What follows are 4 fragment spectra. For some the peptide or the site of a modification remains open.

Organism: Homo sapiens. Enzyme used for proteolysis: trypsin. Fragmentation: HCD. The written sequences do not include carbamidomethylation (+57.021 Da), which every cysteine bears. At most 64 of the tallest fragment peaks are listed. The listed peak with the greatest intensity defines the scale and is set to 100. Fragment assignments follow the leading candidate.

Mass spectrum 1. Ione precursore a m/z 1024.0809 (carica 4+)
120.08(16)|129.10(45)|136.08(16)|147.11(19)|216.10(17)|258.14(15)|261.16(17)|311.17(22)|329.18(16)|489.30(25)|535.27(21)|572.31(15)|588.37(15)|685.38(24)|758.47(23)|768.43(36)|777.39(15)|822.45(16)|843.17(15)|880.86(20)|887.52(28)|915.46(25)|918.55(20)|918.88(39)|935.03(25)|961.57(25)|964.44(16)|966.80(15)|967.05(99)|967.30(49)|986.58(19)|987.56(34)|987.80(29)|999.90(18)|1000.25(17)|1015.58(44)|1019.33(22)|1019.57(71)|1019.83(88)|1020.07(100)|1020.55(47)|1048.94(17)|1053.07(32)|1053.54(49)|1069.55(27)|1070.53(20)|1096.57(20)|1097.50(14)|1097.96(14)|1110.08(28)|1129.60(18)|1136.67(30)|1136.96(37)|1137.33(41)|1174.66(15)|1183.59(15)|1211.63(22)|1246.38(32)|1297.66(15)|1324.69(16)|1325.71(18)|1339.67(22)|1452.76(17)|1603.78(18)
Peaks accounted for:
- 147.11: y1 +K
- 261.16: y2 +N
- 1096.57: y9
- 1339.67: y11 +QD
- 1452.76: y12 +L
- 572.31: b5
- 685.38: b6 +I
- 822.45: b7 +H
- 967.05: b18²⁺
- 1015.58: b19²⁺ +P
- 843.17: b23³⁺
- 880.86: b24³⁺ +L
- 918.55: b25³⁺ +L
- 129.10: y1-H2O
- 1019.33: precursor-H2O⁴⁺
- 1019.57: precursor-NH3⁴⁺
- 311.17: internal-SQI-H2O
- 329.18: internal-SQI
- 120.08: immonium F
- 918.88: b25³⁺ isotope
- 1019.83: precursor-NH3⁴⁺ isotope
- 1020.07: precursor-NH3⁴⁺ 2nd isotope
Candidate peptides:
1. LDKSQIHDIVLVGGSTRIPKIQKLLQDFFNGKELNK isolated at M+1, 0.90
Modifications: none
Chemical formula: C185H307N51O53
Explained intensity: 43%
Measured neutral mass: 4092.294 Da (M+1 peak)
Stretches of unproven order: L1-Q5, D8-I18, K20-K23, Q26-D27, F28-L34

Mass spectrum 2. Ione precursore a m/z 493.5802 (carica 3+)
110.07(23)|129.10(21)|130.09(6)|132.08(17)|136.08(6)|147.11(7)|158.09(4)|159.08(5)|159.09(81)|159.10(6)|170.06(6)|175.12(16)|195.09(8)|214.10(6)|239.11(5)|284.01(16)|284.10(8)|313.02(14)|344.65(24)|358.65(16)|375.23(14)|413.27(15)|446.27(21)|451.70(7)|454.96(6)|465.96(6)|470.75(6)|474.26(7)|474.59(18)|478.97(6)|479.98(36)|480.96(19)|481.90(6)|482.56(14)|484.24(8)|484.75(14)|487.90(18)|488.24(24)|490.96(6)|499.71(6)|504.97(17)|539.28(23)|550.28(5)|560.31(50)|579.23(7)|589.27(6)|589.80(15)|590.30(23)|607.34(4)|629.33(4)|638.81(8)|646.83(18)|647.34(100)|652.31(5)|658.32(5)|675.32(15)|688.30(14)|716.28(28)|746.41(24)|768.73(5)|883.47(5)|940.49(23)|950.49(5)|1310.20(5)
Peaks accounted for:
- 175.12: y1 +R
- 375.23: y3 +SI
- 446.27: y4 +A
- 560.31: y5 +N
- 647.34: y6 +S
- 746.41: y7 +V
- 883.47: y8 +H
- 940.49: y9 +G
- 470.75: y9²⁺
- 539.28: y10²⁺ +H
- 589.80: y11²⁺ +T
- 646.83: y12²⁺ +N
- 158.09: y1-NH3
- 629.33: y6-H2O
- 284.10: b2-NH3
- 579.23: b5-NH3
- 716.28: b6-NH3
- 358.65: b6-NH3²⁺
- 451.70: b8-NH3²⁺
- 487.90: precursor-NH3³⁺
- 195.09: internal-HG
- 239.11: internal-TH
- 110.07: immonium H
- 159.09: immonium W
- 488.24: precursor-NH3³⁺ isotope
Candidate peptides:
1. WNTHGHVSNASIR, 0.99
Modifications: none
Chemical formula: C63H95N23O19
Explained intensity: 57%
Measured neutral mass: 1477.719 Da
Stretches of unproven order: S11-I12

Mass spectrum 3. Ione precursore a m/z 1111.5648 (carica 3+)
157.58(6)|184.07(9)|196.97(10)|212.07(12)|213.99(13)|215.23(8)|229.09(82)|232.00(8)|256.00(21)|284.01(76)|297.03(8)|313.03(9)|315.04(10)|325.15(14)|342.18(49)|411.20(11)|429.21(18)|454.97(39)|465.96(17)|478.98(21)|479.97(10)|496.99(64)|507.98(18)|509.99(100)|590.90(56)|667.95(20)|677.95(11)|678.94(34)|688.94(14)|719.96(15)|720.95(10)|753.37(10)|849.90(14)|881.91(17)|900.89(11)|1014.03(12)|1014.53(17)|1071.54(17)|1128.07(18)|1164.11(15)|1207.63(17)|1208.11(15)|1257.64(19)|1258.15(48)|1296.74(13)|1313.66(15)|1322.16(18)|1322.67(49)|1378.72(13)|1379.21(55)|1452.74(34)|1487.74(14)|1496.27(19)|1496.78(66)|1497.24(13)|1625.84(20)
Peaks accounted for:
- 1296.74: y10
- 1625.84: y13 +EEA
- 1014.53: y17²⁺
- 1164.11: y20²⁺ +ALD
- 1207.63: y21²⁺ +S
- 1258.15: y22²⁺ +T
- 1322.67: y23²⁺ +E
- 1379.21: y24²⁺ +I
- 1452.74: y25²⁺ +F
- 1496.27: y26²⁺ +S
- 229.09: b2 +NN
- 342.18: b3 +L
- 429.21: b4 +S
- 1313.66: y23-H2O²⁺
- 1487.74: y26-NH3²⁺
- 212.07: b2-NH3
- 325.15: b3-NH3
- 411.20: b4-H2O
- 1496.78: y26²⁺ isotope
Candidate peptides:
1. NNLSFIETSALDSTN(deam)VEEAFKNILTEIYR, 0.75
2. NNLSFIETSALDSTNVEEAFKNILTEIYR isolated at M+1, 0.10
3. other, 0.15
Deamidation and a 13C precursor both add about 1 Da.
Measured neutral mass: 3331.673 Da

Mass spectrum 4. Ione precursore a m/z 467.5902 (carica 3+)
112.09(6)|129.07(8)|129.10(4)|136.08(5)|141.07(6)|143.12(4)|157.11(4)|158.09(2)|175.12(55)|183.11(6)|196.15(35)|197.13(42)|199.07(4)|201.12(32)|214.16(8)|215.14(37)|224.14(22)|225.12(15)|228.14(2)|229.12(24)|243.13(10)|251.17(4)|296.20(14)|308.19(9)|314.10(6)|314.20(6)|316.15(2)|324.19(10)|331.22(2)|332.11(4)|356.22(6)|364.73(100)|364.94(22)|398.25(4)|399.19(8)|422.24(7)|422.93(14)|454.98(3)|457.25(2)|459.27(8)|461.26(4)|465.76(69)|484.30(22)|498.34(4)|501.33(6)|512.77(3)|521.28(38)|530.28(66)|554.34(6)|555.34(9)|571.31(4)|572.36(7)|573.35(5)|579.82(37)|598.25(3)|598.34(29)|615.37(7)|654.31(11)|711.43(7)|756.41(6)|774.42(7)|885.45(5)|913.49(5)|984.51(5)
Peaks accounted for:
- 175.12: y1 +R
- 331.22: y2 +R
- 501.33: y4 +GL
- 251.17: y4²⁺
- 615.37: y5 +N
- 308.19: y5²⁺
- 364.73: y6²⁺ +I
- 422.24: y7²⁺ +D
- 465.76: y8²⁺ +S
- 530.28: y9²⁺ +E
- 579.82: y10²⁺ +V
- 243.13: b2 +Q(deam)L
- 157.11: y1-H2O
- 158.09: y1-NH3
- 314.20: y2-NH3
- 484.30: y4-NH3
- 598.34: y5-NH3
- 711.43: y6-NH3
- 356.22: y6-NH3²⁺
- 913.49: y8-NH3
- 457.25: y8-NH3²⁺
- 521.28: y9-H2O²⁺
- 571.31: y10-NH3²⁺
- 225.12: b2-H2O
- 324.19: b3-H2O
- 215.14: a2
- 201.12: internal-VE-CO
- 228.14: internal-IN
- 229.12: internal-VE
- 314.10: internal-ESD-H2O
- 316.15: internal-VES
- 332.11: internal-ESD
- 112.09: immonium R-NH3
Candidate peptides:
1. Q(deam)LVESDINGLRR, 0.98
Modifications: deamidation on Q1
Chemical formula: C58H101N19O21
Explained intensity: 69%
Measured neutral mass: 1399.749 Da
Stretches of unproven order: Q1-L2, G9-L10